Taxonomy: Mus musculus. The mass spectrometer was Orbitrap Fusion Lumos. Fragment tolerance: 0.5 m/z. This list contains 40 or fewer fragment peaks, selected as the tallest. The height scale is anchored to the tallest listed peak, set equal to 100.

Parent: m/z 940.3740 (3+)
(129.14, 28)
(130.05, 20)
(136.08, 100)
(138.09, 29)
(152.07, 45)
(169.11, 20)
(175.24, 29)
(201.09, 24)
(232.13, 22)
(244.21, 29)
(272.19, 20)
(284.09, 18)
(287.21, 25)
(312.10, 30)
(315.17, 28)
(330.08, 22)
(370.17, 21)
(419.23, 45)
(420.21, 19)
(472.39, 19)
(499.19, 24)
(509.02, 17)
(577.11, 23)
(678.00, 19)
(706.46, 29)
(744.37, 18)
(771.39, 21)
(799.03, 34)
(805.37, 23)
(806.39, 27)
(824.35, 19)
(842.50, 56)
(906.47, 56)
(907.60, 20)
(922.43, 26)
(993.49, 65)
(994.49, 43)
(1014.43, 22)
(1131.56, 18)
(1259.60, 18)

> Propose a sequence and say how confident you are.
FRDPGS[Phospho]ENEFADDEHSTVEESEGR
Match probability: 99%
Alternatives: -

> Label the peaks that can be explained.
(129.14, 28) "?"
(130.05, 20) "?"
(136.08, 100) "?"
(138.09, 29) "?"
(152.07, 45) "?"
(169.11, 20) "?"
(175.24, 29) "y1"
(201.09, 24) "?"
(232.13, 22) "y2"
(244.21, 29) "?"
(272.19, 20) "?"
(284.09, 18) "?"
(287.21, 25) "b2-17 or b5^2"
(312.10, 30) "?"
(315.17, 28) "?"
(330.08, 22) "?"
(370.17, 21) "?"
(419.23, 45) "b3"
(420.21, 19) "?"
(472.39, 19) "?"
(499.19, 24) "b4-17"
(509.02, 17) "?"
(577.11, 23) "b15-98^3 or y5"
(678.00, 19) "?"
(706.46, 29) "y6"
(744.37, 18) "?"
(771.39, 21) "b7-98"
(799.03, 34) "?"
(805.37, 23) "y7"
(806.39, 27) "?"
(824.35, 19) "?"
(842.50, 56) "?"
(906.47, 56) "y8"
(907.60, 20) "y8 isotope"
(922.43, 26) "?"
(993.49, 65) "y9"
(994.49, 43) "y9 isotope"
(1014.43, 22) "b9-98"
(1131.56, 18) "?"
(1259.60, 18) "y11"

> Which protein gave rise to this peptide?
Sodium channel protein type 8 subunit alpha (Scn8a, Q9WTU3), residues 574 to 597.

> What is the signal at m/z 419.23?
Ion b3 is the peak at m/z 419.23: the first 3 residues (FRD), charge 1+.